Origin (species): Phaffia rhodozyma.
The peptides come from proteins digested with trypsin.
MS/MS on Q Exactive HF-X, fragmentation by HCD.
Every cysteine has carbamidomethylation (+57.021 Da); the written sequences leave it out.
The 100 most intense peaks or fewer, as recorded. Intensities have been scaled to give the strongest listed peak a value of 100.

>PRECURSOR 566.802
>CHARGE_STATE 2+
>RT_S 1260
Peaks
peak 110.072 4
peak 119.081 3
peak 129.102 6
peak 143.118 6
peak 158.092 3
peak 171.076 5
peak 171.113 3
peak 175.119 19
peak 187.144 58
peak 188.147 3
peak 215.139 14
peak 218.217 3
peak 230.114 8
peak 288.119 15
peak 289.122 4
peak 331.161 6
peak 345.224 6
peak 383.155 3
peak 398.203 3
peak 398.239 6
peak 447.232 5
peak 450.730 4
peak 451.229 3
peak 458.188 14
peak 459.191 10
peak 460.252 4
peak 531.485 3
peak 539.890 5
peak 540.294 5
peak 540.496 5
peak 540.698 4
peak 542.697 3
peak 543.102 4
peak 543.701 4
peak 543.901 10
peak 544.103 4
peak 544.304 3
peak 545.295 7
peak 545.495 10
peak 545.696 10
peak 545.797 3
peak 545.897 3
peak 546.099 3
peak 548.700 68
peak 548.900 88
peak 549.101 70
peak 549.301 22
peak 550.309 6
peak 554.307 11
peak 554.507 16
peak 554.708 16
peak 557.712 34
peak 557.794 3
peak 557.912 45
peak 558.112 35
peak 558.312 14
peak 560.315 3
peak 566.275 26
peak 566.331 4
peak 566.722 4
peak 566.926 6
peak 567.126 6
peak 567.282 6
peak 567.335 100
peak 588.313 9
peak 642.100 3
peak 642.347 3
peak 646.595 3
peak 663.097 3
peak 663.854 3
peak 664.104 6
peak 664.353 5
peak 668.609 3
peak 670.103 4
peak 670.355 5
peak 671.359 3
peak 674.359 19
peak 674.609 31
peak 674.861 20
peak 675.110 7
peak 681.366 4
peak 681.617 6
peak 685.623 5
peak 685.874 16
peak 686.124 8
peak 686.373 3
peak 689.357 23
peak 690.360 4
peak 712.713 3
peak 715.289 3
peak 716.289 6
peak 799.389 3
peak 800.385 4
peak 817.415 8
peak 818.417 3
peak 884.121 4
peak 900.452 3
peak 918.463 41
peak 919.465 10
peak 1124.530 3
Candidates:
1) TITQTQDAVR	99%
PTMs: none | Molecular formula: C46H81N15O18 | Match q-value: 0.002 | Neutral mass: 1131.589 Da | Specificity: one end was not made by the enzyme | Order not shown by the fragments: T1-I2, A8-V9
Assignments: 158.09 [y1-17], 175.12 [y1], 187.14 [a2], 188.15 [a2+i], 215.14 [b2], 331.16 [internal-TQT], 345.22 [y3], 450.73 [y8-18(2+)], 451.23 [y8-18(2+)+i], 460.25 [y4], 545.30 [b5], 557.79 [precursor-18(2+)], 588.31 [y5], 689.36 [y6], 690.36 [y6+i], 800.39 [y7-17], 817.42 [y7], 818.42 [y7+i], 900.45 [y8-18], 918.46 [y8], 919.47 [y8+i]